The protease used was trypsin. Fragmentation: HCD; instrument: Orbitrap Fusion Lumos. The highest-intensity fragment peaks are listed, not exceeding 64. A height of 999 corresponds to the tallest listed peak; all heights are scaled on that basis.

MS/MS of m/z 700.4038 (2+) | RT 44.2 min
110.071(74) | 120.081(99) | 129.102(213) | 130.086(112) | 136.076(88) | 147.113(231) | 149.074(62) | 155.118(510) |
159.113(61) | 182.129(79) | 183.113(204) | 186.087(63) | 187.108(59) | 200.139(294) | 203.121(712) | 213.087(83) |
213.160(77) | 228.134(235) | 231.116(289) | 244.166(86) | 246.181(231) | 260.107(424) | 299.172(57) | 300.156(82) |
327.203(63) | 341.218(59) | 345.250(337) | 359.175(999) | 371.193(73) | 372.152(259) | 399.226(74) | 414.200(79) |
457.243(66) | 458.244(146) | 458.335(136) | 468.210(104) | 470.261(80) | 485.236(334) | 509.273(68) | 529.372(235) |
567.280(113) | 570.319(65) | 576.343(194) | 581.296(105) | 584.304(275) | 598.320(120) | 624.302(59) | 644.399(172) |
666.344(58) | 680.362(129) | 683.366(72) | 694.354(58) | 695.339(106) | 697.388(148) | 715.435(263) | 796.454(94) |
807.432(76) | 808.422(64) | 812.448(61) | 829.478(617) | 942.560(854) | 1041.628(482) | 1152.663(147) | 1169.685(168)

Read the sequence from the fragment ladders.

The precursor has m/z 700.4038 and charge 2+, which gives a neutral mass of 1398.793 Da.

The y series is read from the C-terminus and starts from water plus a proton (19.018):
y1 147.113: +128.095 = K
y2 246.181: +99.068 = V
y3 345.250: +99.069 = V
y4 458.335: +113.085 = L/I
y5 529.372: +71.037 = A
y6 644.399: +115.027 = D
y7 715.435: +71.036 = A
y8 829.478: +114.043 = N
y9 942.560: +113.082 = L/I
y10 1041.628: +99.068 = V
y11 1169.685: +128.057 = Q
The gap from the last y ion to the whole peptide (MH+) is 230.12, which corresponds to maybe M + V; order not shown

From the N-terminus, the b series, with one proton (1.007) as its origin:
b2 231.116: +230.109 = maybe E + T, or M + V; order not shown
b3 359.175: +128.059 = Q
b4 458.244: +99.069 = V

Sequence with mass gaps: [gap 230.109]QVLNADALVVK. Any L could be I.

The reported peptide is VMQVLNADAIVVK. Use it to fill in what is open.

VM weighs 230.109, for the gap of 230.109.
Calculated mass 1398.790 Da; observed 1398.793 Da.

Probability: 99%
Ion assignments: 359.175 (b3+), 942.560 (y9+), 203.121 (a2+), 829.478 (y8+), 1041.628 (y10+), 260.107 (MQ internal), 345.250 (y3+), 200.139 (QV-CO internal), 231.116 (b2+), 715.435 (y7+), 372.152 (NADA internal), 228.134 (QV internal), 529.372 (y5+), 246.181 (y2+), 147.113 (y1+), 129.102 (y1-H2O+), 576.343 (y11-H2O++), 644.399 (y6+), 1169.685 (y11+), 1152.663 (y11-NH3+), 458.244 (b4+), 458.335 (y4+), 130.086 (y1-NH3+), 300.156 (DAI internal), 414.200 (LNAD internal), 213.160 (VL internal), 399.226 (DAIV internal), 371.193 (ADAI internal), 186.087 (NA internal), 327.203 (VLN internal), 812.448 (y8-NH3+), 341.218 (QVL internal), 299.172 (LNA internal)